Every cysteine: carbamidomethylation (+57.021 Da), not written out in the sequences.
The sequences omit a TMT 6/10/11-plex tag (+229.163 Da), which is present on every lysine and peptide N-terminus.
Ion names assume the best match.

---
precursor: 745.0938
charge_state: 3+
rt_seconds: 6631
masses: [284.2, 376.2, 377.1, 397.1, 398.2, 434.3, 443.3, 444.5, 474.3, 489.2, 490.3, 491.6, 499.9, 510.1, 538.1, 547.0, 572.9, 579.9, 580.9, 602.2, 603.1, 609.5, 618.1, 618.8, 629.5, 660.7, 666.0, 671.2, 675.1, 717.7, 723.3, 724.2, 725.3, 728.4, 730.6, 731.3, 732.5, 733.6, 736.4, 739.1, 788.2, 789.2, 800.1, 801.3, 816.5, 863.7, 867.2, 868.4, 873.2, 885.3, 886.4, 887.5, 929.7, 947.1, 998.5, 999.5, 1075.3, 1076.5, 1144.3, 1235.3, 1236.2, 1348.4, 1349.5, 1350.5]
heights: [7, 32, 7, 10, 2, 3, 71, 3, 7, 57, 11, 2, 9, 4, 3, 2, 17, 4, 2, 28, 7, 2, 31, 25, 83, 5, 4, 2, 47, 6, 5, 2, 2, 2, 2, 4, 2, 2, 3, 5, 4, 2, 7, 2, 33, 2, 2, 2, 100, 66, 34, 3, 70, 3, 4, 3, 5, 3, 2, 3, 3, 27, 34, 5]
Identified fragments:
y1+	376.2
y2+	489.2
y3+	602.2
y4+	731.3
y5+	788.2
y6+	885.3
y6++	443.3
y7+	998.5
y7++	499.9
y8++	579.9
b4+	671.2
b5+	800.1
b6+	947.1
b7+	1075.3
b7++	538.1
b8+	1235.3
b8++	618.1
b9+	1348.4
b9++	675.1
b10++	723.3
b12++	816.5
b13++	873.2
b14++	929.7
b13-H2O++	863.7
prec-H2O+++	739.1
y1+ 13C	377.1
y2+ 13C	490.3
y3+ 13C	603.1
y4+ 13C	732.5
y5+ 13C	789.2
b5+ 13C	801.3
y6+ 13C	886.4
y7+ 13C	999.5
b7+ 13C	1076.5
b8+ 13C	1236.2
Proposed peptides:
#1 TIQVEFQCLPGEIIK (confidence 99%)
PTMs: only the fixed ones
Formula: C96[13C]8H171N21[15N]2O28S
Explained intensity: 74%
Backbone bonds with an ion: 11 of 14
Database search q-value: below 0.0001
From protein: CCN family member 3 (Ccn3, Q64299)
Position in protein: 305-319
Organism: Mus musculus
Order not fixed by the main ion series: T1-V4

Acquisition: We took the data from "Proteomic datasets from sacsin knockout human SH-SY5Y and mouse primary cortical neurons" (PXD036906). The sample is from Mus musculus. The proteins were cleaved with trypsin. How were the ions fragmented? By CID. Expect fragment mass errors of up to 0.5 m/z.